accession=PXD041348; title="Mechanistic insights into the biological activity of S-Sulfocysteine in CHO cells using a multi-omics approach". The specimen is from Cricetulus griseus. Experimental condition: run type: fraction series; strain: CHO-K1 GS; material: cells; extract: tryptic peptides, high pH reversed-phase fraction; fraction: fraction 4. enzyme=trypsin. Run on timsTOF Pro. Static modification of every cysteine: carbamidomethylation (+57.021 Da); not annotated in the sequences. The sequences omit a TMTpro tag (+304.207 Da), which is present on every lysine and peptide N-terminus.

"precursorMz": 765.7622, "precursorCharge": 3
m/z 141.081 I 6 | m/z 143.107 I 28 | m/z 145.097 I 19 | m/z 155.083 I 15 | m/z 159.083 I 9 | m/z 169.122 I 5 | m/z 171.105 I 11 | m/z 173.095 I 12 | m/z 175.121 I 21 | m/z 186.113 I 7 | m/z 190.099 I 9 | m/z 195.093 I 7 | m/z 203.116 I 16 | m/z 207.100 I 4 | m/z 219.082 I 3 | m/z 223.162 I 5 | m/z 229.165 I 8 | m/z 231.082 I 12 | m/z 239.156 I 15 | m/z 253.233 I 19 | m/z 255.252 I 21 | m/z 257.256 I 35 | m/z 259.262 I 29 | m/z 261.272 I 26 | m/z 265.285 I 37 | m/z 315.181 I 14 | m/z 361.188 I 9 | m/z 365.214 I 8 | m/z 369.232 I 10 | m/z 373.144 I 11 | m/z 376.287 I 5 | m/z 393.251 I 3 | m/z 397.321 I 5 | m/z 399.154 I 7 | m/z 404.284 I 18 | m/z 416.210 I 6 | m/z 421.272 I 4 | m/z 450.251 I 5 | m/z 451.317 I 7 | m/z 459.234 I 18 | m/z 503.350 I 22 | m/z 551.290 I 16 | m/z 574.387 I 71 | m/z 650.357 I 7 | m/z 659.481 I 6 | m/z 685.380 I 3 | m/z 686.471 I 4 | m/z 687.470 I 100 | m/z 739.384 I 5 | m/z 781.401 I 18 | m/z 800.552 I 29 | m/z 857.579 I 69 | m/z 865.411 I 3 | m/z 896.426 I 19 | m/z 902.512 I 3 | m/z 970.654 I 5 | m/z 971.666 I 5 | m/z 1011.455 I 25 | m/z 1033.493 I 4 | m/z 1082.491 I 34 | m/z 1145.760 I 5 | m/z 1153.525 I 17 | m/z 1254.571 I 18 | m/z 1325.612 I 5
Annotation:
175.12 → y1
450.25 → y3
551.29 → y4
650.36 → y5
781.40 → y6
896.43 → y7
1011.46 → y8
1082.49 → y9
1153.53 → y10
1254.57 → y11
1325.61 → y12
404.28 → b1
503.35 → b2
574.39 → b3
687.47 → b4
800.55 → b5
857.58 → b6
970.65 → b7
376.29 → a1
971.67 → b7 iso1
Best candidate: VVALIGIATAADDMVTQFR
Assignment confidence: very high, 99%
Modifications: only the fixed ones; Formula: C96[13C]7H172N24[15N]2O30S; Precursor mass error: +0.8 ppm; Precursor neutral mass: 2294.265 Da; Order not fixed by the main ion series: Q17-F18